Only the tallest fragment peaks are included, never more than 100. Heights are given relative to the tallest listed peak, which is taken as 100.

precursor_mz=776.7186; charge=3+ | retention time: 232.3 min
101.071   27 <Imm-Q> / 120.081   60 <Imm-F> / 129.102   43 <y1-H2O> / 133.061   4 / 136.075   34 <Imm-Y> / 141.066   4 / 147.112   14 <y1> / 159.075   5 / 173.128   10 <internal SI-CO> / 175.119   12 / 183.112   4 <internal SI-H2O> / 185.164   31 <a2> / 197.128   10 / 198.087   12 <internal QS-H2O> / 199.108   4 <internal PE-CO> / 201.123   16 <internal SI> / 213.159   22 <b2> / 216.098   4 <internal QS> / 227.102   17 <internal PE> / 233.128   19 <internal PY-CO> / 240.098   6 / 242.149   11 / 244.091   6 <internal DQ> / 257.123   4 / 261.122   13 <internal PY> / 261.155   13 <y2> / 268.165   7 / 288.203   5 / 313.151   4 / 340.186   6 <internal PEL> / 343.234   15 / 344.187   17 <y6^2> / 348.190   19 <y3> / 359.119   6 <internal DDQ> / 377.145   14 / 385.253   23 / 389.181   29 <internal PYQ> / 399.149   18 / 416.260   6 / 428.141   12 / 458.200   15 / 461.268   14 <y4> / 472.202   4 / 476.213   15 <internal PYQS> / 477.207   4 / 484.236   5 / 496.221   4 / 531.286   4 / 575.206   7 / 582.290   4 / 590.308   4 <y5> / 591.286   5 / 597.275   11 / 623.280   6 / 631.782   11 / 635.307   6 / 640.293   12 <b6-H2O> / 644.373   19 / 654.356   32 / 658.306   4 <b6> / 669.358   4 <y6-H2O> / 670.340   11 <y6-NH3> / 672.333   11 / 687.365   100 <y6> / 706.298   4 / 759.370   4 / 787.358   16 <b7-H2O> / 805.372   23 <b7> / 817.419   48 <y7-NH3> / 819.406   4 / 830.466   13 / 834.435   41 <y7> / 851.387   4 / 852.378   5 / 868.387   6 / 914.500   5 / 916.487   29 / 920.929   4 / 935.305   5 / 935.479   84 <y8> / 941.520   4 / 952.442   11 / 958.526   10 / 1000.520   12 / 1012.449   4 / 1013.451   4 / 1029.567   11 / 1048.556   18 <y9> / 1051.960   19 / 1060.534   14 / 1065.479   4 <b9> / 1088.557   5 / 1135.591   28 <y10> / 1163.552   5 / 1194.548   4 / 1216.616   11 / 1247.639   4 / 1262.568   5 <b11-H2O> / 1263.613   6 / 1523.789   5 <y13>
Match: IVDDQSFPYQSITFPELSNK
Certainty: 0.99
Alternative assignments: none close
Modified residues: none; Elemental formula: C106H158N24O35; Calculated mass: 2327.1321 Da; Intensity explained: 63%; Protein match: Beta-hexosaminidase subunit beta (HEXB, P07686); Protein positions: 238-257; Residues the ladder does not order: I1-V2, D3-S6, P8-Y9

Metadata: The biological material was derived from Homo sapiens. Sample conditions: fraction: 02. Note that fragmentation was by HCD.